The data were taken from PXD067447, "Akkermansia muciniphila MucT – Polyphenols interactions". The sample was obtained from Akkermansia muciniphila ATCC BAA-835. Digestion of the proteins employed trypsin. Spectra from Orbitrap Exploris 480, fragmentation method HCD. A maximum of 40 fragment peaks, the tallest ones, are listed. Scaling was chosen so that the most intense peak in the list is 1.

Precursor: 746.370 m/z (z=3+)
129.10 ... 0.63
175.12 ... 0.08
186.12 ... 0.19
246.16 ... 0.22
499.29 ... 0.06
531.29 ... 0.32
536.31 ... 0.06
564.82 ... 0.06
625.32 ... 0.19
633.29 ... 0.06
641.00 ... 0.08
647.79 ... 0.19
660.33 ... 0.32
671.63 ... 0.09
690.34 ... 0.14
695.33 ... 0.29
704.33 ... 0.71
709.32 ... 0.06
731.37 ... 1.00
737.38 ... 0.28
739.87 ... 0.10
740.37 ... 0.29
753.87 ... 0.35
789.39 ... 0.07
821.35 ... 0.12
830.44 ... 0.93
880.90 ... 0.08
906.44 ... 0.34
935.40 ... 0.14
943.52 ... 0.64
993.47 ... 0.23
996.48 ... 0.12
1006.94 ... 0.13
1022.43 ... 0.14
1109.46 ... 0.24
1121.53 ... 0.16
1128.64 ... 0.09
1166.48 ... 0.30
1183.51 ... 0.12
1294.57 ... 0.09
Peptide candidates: {"GSGDRYGQNSSGKLVAEGVEAR": "99%"}
Modifications: none; Molecular formula: C91H149N31O35; Intensity explained: 72%; Cleavages seen: 12 of 21; Order not fixed by the main ion series: G1-Q8, G18-E20
Peaks accounted for:
| m/z | ion |
|---|---|
| 175.12 | y1 |
| 186.12 | GK internal |
| 246.16 | y2 |
| 531.29 | y5 |
| 536.31 | y10²⁺ |
| 564.82 | y11²⁺ |
| 647.79 | b13²⁺ |
| 660.33 | y6 |
| 695.33 | b14-H2O²⁺ |
| 704.33 | b14²⁺ |
| 731.37 | y7 |
| 740.37 | precursor-H2O³⁺ |
| 753.87 | b15²⁺ |
| 789.39 | b16²⁺ |
| 821.35 | b8 |
| 830.44 | y8 |
| 935.40 | b9 |
| 943.52 | y9 |
| 996.48 | b20²⁺ |
| 1022.43 | b10 |
| 1109.46 | b11 |
| 1128.64 | y11 |
| 1166.48 | b12 |
| 1294.57 | b13 |